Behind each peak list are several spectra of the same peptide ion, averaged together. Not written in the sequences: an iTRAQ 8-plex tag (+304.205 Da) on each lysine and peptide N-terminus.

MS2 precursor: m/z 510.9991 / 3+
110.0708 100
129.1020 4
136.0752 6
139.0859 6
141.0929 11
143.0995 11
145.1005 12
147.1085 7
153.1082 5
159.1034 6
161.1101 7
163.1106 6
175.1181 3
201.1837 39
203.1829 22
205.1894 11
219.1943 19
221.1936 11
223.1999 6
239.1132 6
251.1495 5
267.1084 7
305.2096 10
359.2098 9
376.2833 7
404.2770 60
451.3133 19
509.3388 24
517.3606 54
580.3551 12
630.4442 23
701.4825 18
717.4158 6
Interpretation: VLIALHEK
ID confidence: firm
Formula: C57[13C]14H123N17[15N]2O17
Monoisotopic mass: 1529.9755 Da
Share of listed intensity explained: 61%
Bonds covered: 7 of 7
Order taken from the database: none
Ions assigned: 110.0708 immonium H | 239.1132 int HE-CO | 251.1495 int LH | 267.1084 int HE | 305.2096 intact tag | 359.2098 y3++ | 376.2833 a1 | 404.2770 b1 | 451.3133 y1 | 517.3606 b2 | 580.3551 y2 | 630.4442 b3 | 701.4825 b4 | 717.4158 y3

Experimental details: The sample is from Arabidopsis thaliana. Fragmentation used: HCD.